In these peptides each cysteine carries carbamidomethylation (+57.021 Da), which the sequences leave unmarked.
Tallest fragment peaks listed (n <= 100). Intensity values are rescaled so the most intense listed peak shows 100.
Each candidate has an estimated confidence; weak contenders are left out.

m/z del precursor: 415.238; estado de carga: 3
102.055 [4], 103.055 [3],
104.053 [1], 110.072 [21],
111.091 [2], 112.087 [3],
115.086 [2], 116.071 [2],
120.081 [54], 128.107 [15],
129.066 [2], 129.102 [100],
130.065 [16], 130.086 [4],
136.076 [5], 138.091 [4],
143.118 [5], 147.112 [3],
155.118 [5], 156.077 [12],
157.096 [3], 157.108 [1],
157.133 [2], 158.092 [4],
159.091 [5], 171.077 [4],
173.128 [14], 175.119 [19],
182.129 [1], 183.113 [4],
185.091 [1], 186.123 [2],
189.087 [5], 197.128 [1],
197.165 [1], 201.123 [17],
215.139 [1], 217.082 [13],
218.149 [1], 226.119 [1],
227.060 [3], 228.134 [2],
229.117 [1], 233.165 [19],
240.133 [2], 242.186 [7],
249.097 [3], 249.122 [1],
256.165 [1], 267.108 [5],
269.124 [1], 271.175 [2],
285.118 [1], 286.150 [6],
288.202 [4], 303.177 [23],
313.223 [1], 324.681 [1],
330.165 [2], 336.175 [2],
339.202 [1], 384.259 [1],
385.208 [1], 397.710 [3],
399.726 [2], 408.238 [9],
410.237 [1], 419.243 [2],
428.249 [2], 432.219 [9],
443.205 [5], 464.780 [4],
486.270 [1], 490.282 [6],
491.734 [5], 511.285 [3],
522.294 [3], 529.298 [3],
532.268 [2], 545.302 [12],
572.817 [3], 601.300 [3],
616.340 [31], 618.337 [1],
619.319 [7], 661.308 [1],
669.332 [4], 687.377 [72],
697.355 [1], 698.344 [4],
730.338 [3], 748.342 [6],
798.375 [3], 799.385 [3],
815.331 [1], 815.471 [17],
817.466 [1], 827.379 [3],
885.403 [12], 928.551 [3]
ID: VTDLKAALEQR, 99%
Modified residues: none
Formula: C53H94N16O18
Calculated monoisotopic mass: 1242.6932 Da
Protein: Apoptotic chromatin condensation inducer in the nucleus (ACIN1, Q9UKV3)
Residues: 77-87
Species: Homo sapiens
Interpreted peaks:
immonium E: 102.055
immonium R-NH3: 112.087
y1-H2O: 157.108
y1-NH3: 158.092
a2: 173.128
y1: 175.119
b2-H2O: 183.113
b2: 201.123
AAL internal: 256.165
KAA internal: 271.175
y2-NH3: 286.150
y2: 303.177
LKA internal: 313.223
TDL internal: 330.165
LKAA internal: 384.259
AALE internal: 385.208
y7-NH3^2: 399.726
y7^2: 408.238
DLKA internal: 428.249
y3: 432.219
y8^2: 464.780
y9^2: 522.294
y4: 545.302
y10^2: 572.817
y5: 616.340
y6: 687.377
y7: 815.471
y8: 928.551

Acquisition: Sample from Homo sapiens. Recorded for this sample: material: peripheral blood mononuclear cells; treatment: inflammatory stimulation; extract: nuclear proteins; method: Q Exactive LC-MS/MS. Proteolytic enzyme: trypsin. Frag. method: HCD.